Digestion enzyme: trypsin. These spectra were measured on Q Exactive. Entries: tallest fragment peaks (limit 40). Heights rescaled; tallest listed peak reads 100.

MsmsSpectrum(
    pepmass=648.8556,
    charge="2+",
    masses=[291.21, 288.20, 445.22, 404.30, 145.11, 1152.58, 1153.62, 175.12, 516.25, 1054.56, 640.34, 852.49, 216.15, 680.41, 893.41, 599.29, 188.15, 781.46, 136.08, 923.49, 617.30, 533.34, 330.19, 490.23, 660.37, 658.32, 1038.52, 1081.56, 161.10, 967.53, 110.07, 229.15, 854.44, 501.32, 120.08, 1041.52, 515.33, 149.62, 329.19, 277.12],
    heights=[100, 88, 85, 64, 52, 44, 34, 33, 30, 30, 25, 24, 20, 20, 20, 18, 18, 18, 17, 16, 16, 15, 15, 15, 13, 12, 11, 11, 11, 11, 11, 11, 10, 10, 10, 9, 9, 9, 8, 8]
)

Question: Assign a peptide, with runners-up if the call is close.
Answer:
1. (+144.10)-ANDATFEIK(+144.10) [near certain]

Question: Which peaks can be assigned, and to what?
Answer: 120.08 F immonium | 145.11 intact tag | 188.15 a1 | 216.15 b1 | 277.12 internal-FE | 291.21 y1 | 330.19 b2 | 404.30 y2 | 445.22 b3 | 515.33 y3-H2O | 516.25 b4 | 533.34 y3 | 599.29 b5-H2O | 617.30 b5 | 640.34 precursor-NH3(2+) | 680.41 y4 | 781.46 y5 | 852.49 y6 | 893.41 b7 | 967.53 y7 | 1081.56 y8

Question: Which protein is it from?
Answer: Pyruvate dehydrogenase E1 component subunit alpha, somatic form, mitochondrial (Pdha1, P35486), residues 31 to 39.

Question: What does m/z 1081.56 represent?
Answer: m/z 1081.56 is due to y8, that is, the last 8 residues (NDATFEIK), charge 1+.

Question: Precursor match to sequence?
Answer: Since the calculated m/z is 648.8555, the error works out to +0.1 ppm.

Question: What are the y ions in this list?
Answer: y1, y2, y3, y4, y5, y6, y7 and y8.